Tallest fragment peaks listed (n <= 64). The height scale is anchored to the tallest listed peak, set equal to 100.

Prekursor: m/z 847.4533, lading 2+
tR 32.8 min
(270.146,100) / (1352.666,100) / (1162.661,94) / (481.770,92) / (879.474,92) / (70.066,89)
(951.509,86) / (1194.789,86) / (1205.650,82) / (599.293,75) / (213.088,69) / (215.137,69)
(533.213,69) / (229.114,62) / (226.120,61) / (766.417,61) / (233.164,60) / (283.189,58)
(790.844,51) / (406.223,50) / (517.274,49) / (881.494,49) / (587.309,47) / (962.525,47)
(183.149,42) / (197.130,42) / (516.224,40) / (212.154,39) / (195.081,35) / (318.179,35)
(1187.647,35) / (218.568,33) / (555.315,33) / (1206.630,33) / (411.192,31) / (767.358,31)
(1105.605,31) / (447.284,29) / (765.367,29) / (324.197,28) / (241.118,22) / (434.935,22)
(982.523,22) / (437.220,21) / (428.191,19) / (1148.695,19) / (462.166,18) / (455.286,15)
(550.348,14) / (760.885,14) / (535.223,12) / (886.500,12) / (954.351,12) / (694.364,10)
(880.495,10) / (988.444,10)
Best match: DILFGPATIESIVYR
Confidence in the match: very likely, 90%
Modifications: none
Elemental formula: C79H124N18O23
Precursor mass error: -9.8 ppm
Cleavages seen: 5 of 14
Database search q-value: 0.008
Ion assignments: {"70.066": "imm(P)", "226.120": "int(GPA)", "229.114": "b2", "270.146": "int(PAT)", "318.179": "int(LFG)", "324.197": "b3-H2O", "481.770": "y8-H2O 2+", "517.274": "y9-H2O 2+", "550.348": "y4", "766.417": "y6", "879.474": "y7", "962.525": "y8-H2O", "1187.647": "y11-H2O", "1205.650": "y11"}

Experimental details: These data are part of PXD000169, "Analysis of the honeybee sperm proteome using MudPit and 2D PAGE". Sample from Apis mellifera. Conditions of this sample: material: sperm; time: adult male, 2-3 weeks after emergence; method: MudPIT, strong cation exchange then C18, Agilent QTOF. The protease here was trypsin.